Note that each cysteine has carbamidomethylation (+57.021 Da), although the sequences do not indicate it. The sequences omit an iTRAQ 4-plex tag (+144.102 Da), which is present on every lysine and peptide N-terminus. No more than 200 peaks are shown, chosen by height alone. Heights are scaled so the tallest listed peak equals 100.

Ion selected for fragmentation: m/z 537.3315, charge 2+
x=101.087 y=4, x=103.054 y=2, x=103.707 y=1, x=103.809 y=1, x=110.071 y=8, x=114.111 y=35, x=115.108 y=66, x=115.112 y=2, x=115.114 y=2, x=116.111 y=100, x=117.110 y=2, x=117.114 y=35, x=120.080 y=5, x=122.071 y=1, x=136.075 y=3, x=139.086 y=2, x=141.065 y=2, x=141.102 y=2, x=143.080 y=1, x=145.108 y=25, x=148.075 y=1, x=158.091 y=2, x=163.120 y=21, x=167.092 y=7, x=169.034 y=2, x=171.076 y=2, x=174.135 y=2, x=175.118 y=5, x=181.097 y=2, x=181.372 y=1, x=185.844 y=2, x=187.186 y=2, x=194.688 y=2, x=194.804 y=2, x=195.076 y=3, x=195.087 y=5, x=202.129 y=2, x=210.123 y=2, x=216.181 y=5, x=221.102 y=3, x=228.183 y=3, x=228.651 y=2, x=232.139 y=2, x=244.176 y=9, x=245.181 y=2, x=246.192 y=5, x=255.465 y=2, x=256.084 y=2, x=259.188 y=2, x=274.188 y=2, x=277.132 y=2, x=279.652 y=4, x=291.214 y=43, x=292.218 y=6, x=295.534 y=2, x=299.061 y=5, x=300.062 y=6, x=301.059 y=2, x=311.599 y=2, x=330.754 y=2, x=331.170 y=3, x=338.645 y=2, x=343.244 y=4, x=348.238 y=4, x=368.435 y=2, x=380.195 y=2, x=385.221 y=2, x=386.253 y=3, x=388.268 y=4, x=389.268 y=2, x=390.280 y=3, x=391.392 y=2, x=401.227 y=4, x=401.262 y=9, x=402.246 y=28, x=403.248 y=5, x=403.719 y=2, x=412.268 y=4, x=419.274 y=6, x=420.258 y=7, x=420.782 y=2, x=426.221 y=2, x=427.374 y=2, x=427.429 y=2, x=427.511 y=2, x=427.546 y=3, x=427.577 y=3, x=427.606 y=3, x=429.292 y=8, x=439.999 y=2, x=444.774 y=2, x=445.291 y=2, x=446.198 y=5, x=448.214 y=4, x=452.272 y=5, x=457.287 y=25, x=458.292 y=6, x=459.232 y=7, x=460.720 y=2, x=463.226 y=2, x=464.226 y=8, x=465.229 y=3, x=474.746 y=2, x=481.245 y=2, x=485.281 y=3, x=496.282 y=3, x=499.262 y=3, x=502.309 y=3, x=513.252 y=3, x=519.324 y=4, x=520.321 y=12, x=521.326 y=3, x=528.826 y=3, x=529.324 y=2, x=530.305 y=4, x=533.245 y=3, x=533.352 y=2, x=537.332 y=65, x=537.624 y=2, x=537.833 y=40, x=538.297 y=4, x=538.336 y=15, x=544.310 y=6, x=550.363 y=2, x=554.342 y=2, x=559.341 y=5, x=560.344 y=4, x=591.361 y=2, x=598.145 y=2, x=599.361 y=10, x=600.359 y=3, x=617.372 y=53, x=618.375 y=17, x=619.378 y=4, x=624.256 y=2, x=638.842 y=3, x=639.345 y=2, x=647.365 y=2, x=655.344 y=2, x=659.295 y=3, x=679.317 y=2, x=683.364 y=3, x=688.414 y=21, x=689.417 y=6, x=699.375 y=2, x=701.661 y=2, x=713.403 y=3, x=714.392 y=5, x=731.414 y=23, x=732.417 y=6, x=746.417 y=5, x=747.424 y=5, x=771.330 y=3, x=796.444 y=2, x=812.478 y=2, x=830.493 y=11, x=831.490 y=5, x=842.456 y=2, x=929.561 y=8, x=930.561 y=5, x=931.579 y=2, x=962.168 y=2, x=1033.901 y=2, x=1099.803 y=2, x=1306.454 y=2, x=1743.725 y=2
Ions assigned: 291.214 = y1 +K; 419.274 = y2 +Q; 520.321 = y3 +T; 617.372 = y4 +P; 731.414 = y5 +N; 830.493 = y6 +V; 244.176 = b1 +V; 343.244 = b2 +V; 457.287 = b3 +N; 554.342 = b4 +P; 274.188 = y1-NH3; 401.262 = y2-H2O; 402.246 = y2-NH3; 502.309 = y3-H2O; 599.361 = y4-H2O; 713.403 = y5-H2O; 714.392 = y5-NH3; 812.478 = y6-H2O; 216.181 = a1; 429.292 = a3; 537.332 = p^2; 145.108 = intact tag; 114.111 = tag reporter; 115.108 = tag reporter; 115.112 = tag reporter; 115.114 = tag reporter; 116.111 = tag reporter; 117.110 = tag reporter; 117.114 = tag reporter; 245.181 = b1 13C; 292.218 = y1 13C; 403.248 = y2-NH3 13C; 458.292 = b3 13C; 521.326 = y3 13C; 537.833 = p^2 13C; 538.336 = p^2 13C2; 600.359 = y4-H2O 13C; 618.375 = y4 13C; 619.378 = y4 13C2; 732.417 = y5 13C; 831.490 = y6 13C
Possible peptides:
- VVNPTQK, probability 0.99
Share of listed intensity explained: 64%
Cleavages seen: 6 of 6
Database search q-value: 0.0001
Stretches of unproven order: none

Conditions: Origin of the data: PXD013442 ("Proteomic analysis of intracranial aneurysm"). The sample originates from Homo sapiens. Experimental condition: material: brain vessel tissue; groups in itraq mix: control and three intracranial aneurysm subgroups (pooled). Peptides were generated by digestion with trypsin. How were the spectra acquired? On LTQ Orbitrap, using HCD.